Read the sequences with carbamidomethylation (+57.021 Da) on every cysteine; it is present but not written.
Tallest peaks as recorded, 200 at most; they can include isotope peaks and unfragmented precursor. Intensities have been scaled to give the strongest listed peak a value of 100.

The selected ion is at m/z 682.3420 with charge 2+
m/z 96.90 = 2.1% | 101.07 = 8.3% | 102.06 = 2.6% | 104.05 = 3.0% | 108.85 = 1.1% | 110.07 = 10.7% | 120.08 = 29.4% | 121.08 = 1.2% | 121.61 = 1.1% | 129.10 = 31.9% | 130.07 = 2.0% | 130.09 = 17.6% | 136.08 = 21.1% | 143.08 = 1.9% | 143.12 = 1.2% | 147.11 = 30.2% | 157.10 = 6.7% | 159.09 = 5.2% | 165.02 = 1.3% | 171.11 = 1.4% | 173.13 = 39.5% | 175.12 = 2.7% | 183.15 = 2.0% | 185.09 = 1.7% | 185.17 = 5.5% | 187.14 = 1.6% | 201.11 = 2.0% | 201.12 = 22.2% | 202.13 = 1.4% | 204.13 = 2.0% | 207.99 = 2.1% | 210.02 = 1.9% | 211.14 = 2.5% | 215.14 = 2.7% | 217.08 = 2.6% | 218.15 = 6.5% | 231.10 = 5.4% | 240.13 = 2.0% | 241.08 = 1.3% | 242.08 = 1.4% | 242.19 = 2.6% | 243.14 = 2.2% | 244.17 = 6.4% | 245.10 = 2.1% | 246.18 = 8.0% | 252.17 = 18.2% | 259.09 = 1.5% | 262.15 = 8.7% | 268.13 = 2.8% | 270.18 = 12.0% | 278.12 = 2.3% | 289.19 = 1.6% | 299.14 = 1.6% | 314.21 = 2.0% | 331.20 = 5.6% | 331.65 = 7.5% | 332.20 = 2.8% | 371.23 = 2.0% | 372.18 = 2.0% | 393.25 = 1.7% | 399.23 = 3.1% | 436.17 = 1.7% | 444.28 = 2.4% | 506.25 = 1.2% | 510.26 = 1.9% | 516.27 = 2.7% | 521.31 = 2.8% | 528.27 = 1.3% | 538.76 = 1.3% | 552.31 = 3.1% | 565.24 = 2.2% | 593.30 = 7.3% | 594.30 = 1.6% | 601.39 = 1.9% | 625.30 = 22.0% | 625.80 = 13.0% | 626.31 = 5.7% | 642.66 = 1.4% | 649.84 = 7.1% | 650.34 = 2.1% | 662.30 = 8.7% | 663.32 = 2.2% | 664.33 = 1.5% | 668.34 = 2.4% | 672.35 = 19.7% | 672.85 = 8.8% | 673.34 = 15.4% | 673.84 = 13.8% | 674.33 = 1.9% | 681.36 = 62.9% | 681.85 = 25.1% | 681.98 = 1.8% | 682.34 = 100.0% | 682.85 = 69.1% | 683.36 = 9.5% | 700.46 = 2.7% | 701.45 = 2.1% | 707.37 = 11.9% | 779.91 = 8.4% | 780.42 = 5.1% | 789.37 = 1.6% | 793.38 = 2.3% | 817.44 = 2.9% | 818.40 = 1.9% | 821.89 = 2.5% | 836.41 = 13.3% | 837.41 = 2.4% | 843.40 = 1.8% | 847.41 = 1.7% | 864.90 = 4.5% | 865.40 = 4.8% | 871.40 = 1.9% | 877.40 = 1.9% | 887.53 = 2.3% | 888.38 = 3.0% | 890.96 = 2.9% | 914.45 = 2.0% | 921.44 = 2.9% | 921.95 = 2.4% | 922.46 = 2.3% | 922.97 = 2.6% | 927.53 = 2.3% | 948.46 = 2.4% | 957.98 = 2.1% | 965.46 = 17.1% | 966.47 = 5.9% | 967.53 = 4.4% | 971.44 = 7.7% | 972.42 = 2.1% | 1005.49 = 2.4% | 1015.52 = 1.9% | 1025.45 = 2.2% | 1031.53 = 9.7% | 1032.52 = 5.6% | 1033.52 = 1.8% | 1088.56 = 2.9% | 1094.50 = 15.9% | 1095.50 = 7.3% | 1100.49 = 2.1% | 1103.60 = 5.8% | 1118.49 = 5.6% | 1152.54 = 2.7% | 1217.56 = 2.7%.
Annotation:
Q immonium	101.07
E immonium	102.06
F immonium	120.08
F immonium iso1	121.08
a1	129.10
y1-NH3	130.09
y1	147.11
b1	157.10
int(LE-CO)	215.14
int(EE-CO)	231.10
int(EE-H2O)	241.08
a2	242.19
int(LE)	243.14
y2	246.18
b2-H2O	252.17
int(EE)	259.09
b2	270.18
a3	371.23
int(LEE)	372.18
y3	393.25
b3	399.23
b4-H2O	510.26
y4	521.31
b4	528.27
y9-H2O++	538.76
prec-H2O++	673.34
prec-H2O++ iso1	673.84
prec++	682.34
prec++ iso1	682.85
y6	707.37
y7-H2O	818.40
y7	836.41
y7 iso1	837.41
y8	965.46
y8 iso1	966.47
b8	971.44
y9	1094.50
b9-H2O	1100.49
b9	1118.49
b10	1217.56
Possible identities:
1) [Formyl]-KLEEEGEQFVK: 85%
2) another sequence or form: 15%
Share of listed intensity explained: 47%; Bond coverage: 9 of 10; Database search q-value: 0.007; Protein match: Sterol carrier protein 2 (Scp2, P32020); Position in protein: 443-453; Measured neutral mass: 1362.669 Da; Order not shown by the fragments: G6-E7

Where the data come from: The sample is from Mus musculus. Sample conditions: material: primary hepatocytes; genotype: liver-specific Cluh knockout. Proteolytic enzyme: trypsin. MS/MS on Q Exactive, fragmentation by HCD.